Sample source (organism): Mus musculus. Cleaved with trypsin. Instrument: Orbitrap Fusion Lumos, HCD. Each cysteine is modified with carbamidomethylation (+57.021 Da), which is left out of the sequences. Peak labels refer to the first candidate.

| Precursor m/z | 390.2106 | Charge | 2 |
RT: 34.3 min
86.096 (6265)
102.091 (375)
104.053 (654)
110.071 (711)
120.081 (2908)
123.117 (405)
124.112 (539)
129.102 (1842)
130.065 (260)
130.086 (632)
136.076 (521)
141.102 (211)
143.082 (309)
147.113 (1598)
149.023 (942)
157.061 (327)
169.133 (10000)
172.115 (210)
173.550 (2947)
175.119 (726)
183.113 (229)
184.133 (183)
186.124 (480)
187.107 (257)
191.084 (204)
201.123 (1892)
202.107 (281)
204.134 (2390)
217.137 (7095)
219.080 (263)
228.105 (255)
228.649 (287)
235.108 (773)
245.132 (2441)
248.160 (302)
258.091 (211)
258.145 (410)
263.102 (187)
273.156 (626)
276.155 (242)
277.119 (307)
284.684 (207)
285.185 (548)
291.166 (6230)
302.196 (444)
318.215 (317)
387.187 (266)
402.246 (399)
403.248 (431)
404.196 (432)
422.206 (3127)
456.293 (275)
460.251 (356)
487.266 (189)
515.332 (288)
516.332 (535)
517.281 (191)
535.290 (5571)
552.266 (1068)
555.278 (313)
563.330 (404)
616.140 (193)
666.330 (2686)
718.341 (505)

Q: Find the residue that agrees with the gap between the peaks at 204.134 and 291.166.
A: They sit 87.032 apart, and that matches serine (S) (residue mass 87.032).

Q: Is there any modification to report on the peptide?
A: No, nothing to report.

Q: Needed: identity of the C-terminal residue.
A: Lysine, symbol K.

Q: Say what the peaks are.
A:
m/z 86.096: Imm-L/I
m/z 104.053: Imm-M
m/z 129.102: y1-H2O
m/z 130.086: y1-NH3
m/z 147.113: y1
m/z 186.124: y2-H2O
m/z 187.107: y2-NH3
m/z 191.084: internal-MS-CO
m/z 204.134: y2
m/z 217.137: a2
m/z 219.080: internal-MS
m/z 245.132: b2
m/z 273.156: y3-H2O
m/z 291.166: y3
m/z 404.196: y4-H2O
m/z 422.206: y4
m/z 517.281: y5-H2O
m/z 535.290: y5
m/z 666.330: y6

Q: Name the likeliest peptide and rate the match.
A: LMLMSGK
Confidence: very high, 99%

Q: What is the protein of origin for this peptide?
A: E3 ubiquitin-protein ligase RNF213 (Rnf213, E9Q555), residues 1555 to 1561.

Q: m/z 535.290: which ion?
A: m/z 535.290 is identified as y5, representing the last 5 residues (LMSGK), charge 1+.

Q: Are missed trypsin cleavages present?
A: Missed cleavages: none.

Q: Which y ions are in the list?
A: y1, y2, y3, y4, y5 and y6.